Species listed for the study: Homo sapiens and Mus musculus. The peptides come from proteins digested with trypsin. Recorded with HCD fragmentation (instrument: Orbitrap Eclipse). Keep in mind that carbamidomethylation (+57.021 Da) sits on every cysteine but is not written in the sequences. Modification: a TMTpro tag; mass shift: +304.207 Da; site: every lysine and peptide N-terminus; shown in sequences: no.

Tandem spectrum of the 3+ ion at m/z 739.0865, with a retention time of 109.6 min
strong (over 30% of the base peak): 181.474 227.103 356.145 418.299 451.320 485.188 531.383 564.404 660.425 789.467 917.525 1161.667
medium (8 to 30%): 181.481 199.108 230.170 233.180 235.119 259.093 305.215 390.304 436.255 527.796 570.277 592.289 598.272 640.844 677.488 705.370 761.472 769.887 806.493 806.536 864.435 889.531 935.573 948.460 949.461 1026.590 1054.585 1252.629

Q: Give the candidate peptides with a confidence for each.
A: LIQ[+0.9840]EQHPEEELIK
Reliability: 99%

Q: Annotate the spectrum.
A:
PE-CO internal 199.108
PE internal 227.103
HP internal 235.119
Q[+0.9840]E internal 259.093
whole tag 305.215
PEE internal 356.145
a1 390.304
b1 418.299
y1 451.320
PEEE internal 485.188
b6 2+ 527.796
b2 531.383
y2 564.404
PEEEL internal 598.272
b8 2+ 640.844
b3 660.425
y3 677.488
b9 2+ 705.370
a4 761.472
b10 2+ 769.887
b4 789.467
y4 806.536
a5 889.531
b5 917.525
y5 935.573
a6 1026.590
b6 1054.585
y7 1161.667

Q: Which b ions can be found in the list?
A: b1, b2, b3, b4, b5, b6, b8, b9 and b10.

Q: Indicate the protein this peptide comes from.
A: Spectrin alpha chain, non-erythrocytic 1 (SPTAN1, Q13813, Homo sapiens), residues 215 to 227; it is shared, with other genes numbering 1.

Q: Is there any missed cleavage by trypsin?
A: The peptide contains none.

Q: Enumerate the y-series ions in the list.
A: y1, y2, y3, y4, y5 and y7.